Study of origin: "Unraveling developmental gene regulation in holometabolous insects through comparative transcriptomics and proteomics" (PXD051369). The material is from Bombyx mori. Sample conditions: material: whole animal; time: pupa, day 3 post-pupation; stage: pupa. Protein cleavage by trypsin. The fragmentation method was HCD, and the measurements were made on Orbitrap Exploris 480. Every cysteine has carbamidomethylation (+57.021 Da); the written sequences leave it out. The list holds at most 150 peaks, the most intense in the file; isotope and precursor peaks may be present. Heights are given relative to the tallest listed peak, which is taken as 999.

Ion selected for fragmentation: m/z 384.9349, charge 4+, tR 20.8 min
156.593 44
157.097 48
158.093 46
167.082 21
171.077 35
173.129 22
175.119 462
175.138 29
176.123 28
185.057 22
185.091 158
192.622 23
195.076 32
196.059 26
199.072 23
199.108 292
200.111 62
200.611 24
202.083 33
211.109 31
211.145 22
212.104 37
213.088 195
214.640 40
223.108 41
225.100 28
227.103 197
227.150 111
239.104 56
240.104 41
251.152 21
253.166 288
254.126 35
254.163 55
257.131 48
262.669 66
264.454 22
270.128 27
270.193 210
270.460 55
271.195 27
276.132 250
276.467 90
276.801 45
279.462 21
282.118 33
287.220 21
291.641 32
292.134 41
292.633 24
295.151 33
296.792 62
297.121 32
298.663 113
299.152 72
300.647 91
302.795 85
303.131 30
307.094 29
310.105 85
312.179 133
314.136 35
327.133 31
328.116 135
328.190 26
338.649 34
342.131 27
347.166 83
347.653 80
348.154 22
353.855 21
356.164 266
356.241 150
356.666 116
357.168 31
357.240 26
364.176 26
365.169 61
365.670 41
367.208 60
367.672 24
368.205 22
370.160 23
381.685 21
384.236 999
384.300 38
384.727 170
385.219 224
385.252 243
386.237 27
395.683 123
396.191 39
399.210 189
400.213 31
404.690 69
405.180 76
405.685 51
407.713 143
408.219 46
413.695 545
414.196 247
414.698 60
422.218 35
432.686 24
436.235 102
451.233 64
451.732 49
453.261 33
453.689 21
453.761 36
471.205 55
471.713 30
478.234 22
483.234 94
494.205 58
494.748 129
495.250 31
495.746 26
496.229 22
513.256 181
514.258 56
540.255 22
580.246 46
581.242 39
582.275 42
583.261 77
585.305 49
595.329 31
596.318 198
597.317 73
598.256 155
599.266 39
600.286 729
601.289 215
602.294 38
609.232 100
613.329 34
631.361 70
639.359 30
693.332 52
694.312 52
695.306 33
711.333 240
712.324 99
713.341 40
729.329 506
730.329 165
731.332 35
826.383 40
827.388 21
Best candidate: LRNPDDPESNSHR 99%
Formula: C61H97N23O24 | Theoretical neutral mass: 1535.7077 Da | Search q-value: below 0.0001 | Protein match: SMB domain-containing protein (A0A8R1WLT0) | Taxon: Bombyx mori | Neutral mass: 1535.710 Da | Order not shown by the fragments: P4-D5
Peak labels: 175.119 [y_1]; 312.179 [y_2]; 156.593 [y_2(2+)]; 399.210 [y_3]; 513.256 [y_4]; 257.131 [y_4(2+)]; 600.286 [y_5]; 300.647 [y_5(2+)]; 729.329 [y_6]; 365.169 [y_6(2+)]; 826.383 [y_7]; 413.695 [y_7(2+)]; 276.132 [y_7(3+)]; 471.205 [y_8(2+)]; 712.324 [y_12(2+)]; 356.666 [y_12(4+)]; 270.193 [b_2]; 192.622 [b_3(2+)]; 596.318 [b_5]; 298.663 [b_5(2+)]; 158.093 [y_1-NH3]; 295.151 [y_2-NH3]; 496.229 [y_4-NH3]; 582.275 [y_5-H2O]; 583.261 [y_5-NH3]; 291.641 [y_5-H2O(2+)]; 292.134 [y_5-NH3(2+)]; 356.164 [y_6-H2O(2+)]; 404.690 [y_7-H2O(2+)]; 405.180 [y_7-NH3(2+)]; 253.166 [b_2-NH3]; 367.208 [b_3-NH3]; 693.332 [b_6-H2O]; 694.312 [b_6-NH3]; 347.166 [b_6-H2O(2+)]; 396.191 [b_7-NH3(2+)]; 356.241 [a_3]; 185.091 [internal-PD-CO]; 199.108 [internal-PE-CO]; 202.083 [internal-SN]; 212.104 [internal-NP]; 213.088 [internal-PD]; 225.100 [internal-SH]; 227.103 [internal-PE]; 314.136 [internal-PES]; 327.133 [internal-NPD]; 328.116 [internal-PDD]; 342.131 [internal-DPE]; 368.205 [internal-RNP]; 483.234 [internal-RNPD]; 176.123 [y_1 M+1]; 200.111 [internal-PE-CO M+1]; 271.195 [b_2 M+1]; 276.467 [y_7(3+) M+1]; 276.801 [y_7(3+) M+2]; 292.633 [y_5-NH3(2+) M+1]; 365.670 [y_6(2+) M+1]; 400.213 [y_3 M+1]; 405.685 [y_7-NH3(2+) M+1]; 414.196 [y_7(2+) M+1]; 414.698 [y_7(2+) M+2]; 514.258 [y_4 M+1]; 597.317 [b_5 M+1]; 601.289 [y_5 M+1]; 602.294 [y_5 M+2]; 730.329 [y_6 M+1]; 731.332 [y_6 M+2]; 827.388 [y_7 M+1]